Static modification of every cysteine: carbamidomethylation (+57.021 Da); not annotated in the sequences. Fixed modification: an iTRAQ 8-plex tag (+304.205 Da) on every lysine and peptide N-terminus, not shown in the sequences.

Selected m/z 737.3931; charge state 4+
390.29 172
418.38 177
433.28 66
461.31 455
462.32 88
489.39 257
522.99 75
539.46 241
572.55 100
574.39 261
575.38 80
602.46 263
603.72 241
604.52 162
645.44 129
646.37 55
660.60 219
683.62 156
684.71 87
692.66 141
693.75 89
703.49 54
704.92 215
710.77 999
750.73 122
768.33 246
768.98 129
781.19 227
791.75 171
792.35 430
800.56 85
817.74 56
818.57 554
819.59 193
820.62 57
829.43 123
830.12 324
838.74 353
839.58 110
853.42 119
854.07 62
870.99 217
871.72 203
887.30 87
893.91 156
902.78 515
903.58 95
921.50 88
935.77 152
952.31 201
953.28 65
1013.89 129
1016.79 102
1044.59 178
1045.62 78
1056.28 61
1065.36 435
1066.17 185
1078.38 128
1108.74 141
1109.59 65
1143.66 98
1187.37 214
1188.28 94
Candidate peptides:
- LALESPEVQDLQLEREM(ox)ALATNR: 0.99
Modified residues: oxidation on M17; Formula: C118[13C]7H212N35[15N]O43S; Backbone bonds with an ion: 20 of 22; Protein match: Vacuolar protein sorting 37C (Yeast) (Predicted) (Vps37c, M0R461); Location: 25-47; Measured neutral mass: 2945.543 Da
Peak identities:
m/z 390.29: y3
m/z 418.38: b1
m/z 461.31: y4
m/z 462.32: y4 M+1
m/z 489.39: b2
m/z 522.99: b7++
m/z 539.46: y9++
m/z 574.39: y5
m/z 575.38: y5 M+1
m/z 602.46: b3
m/z 645.44: y6
m/z 646.37: y6 M+1
m/z 660.60: y11++
m/z 703.49: a4
m/z 710.77: y18+++
m/z 750.73: b11++
m/z 781.19: y13++
m/z 792.35: y7
m/z 800.56: b5-H2O
m/z 818.57: b5
m/z 819.59: b5 M+1
m/z 838.74: y14++
m/z 870.99: b13++
m/z 902.78: y15++
m/z 921.50: y8
m/z 935.77: b14++
m/z 952.31: y16++
m/z 1013.89: b15++
m/z 1016.79: y17++
m/z 1044.59: b7
m/z 1045.62: b7 M+1
m/z 1056.28: y18-H2O++
m/z 1065.36: y18++
m/z 1078.38: b16++
m/z 1108.74: y19++
m/z 1143.66: b8
m/z 1187.37: b18++

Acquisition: Taxon: Rattus rattus. Sample conditions: material: INS-1E insulinoma cells; strain: INS-1E. The digestion used trypsin. Data were collected with CID fragmentation on LTQ Orbitrap Velos. The fragment scans are low resolution (about ±0.5 m/z).